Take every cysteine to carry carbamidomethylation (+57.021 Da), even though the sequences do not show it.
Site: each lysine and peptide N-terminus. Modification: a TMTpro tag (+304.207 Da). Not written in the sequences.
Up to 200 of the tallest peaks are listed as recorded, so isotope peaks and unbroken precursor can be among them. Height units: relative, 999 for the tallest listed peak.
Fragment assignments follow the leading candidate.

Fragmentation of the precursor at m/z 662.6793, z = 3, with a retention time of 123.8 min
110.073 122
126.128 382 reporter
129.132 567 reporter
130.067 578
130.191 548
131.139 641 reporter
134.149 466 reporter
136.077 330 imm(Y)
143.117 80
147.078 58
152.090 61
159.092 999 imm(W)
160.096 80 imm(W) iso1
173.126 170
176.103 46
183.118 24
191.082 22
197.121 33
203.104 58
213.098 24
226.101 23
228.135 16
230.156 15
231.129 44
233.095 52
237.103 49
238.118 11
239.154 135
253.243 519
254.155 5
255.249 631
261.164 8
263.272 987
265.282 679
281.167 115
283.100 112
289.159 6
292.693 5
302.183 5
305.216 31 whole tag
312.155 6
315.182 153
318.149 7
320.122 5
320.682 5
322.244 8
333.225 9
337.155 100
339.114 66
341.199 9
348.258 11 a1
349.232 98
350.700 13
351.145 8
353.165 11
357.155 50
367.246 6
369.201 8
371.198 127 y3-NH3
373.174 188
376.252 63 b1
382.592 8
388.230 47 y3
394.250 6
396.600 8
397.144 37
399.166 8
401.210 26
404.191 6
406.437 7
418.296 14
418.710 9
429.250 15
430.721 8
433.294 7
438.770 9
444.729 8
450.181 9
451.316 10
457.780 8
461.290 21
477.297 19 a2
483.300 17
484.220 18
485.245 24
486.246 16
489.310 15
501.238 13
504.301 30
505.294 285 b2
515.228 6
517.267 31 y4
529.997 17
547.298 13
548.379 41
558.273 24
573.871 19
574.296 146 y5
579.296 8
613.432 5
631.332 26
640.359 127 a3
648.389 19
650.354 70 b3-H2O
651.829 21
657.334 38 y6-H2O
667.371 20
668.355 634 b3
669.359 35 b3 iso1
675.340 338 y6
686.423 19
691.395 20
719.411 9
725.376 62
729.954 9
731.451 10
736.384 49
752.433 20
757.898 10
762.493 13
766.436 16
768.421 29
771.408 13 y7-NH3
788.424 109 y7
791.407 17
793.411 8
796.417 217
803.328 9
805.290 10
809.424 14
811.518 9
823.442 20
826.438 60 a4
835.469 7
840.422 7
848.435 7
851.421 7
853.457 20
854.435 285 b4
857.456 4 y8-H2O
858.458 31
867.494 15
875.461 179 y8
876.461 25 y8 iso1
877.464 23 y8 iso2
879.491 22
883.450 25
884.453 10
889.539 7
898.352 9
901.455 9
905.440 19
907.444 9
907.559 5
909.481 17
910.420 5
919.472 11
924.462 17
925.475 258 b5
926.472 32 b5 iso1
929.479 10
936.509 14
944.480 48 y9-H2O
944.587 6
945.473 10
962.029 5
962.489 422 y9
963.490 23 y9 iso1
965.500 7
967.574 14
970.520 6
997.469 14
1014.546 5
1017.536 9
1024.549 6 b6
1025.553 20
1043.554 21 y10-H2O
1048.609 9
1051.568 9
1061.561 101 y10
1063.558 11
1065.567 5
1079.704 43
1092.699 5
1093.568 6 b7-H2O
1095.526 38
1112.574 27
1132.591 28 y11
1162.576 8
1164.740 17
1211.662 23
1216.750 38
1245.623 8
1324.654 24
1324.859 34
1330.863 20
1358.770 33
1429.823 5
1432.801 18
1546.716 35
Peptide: AEYWAVSSLTGENVR (prob. 99%)
Elemental formula: C82[13C]7H137N21[15N]2O28
Cleavages seen: 12 of 14
Taxon: Cricetulus griseus

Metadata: Sample species: Cricetulus griseus. Digest: trypsin. Measurements were performed with timsTOF Pro as the instrument.